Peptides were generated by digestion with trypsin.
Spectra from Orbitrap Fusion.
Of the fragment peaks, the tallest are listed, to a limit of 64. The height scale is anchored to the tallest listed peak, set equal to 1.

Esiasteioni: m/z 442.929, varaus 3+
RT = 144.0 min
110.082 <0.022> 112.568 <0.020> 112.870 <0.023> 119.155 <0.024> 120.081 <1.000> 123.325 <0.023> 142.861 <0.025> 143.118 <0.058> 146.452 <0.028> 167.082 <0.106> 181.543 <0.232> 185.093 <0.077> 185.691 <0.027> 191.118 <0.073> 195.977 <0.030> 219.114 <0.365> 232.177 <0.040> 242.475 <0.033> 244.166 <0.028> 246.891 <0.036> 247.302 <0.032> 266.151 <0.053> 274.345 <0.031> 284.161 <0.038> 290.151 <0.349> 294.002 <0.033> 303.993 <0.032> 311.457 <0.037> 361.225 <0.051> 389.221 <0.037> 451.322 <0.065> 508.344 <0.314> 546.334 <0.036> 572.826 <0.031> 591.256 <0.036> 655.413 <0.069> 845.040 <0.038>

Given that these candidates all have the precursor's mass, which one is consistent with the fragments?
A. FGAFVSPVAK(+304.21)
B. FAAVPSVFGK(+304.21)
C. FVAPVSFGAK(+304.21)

B fits best. b and y ions matched: 1 for A, 6 for B and 1 for C.

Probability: 99%
Assigned peaks:
imm. F	120.081
int PS-H2O	167.082
int PS	185.093
a2	191.118
b2	219.114
int VPS-H2O	266.151
int VPS	284.161
b3	290.151
a4	361.225
b4	389.221
y1	451.322
y2	508.344
y3	655.413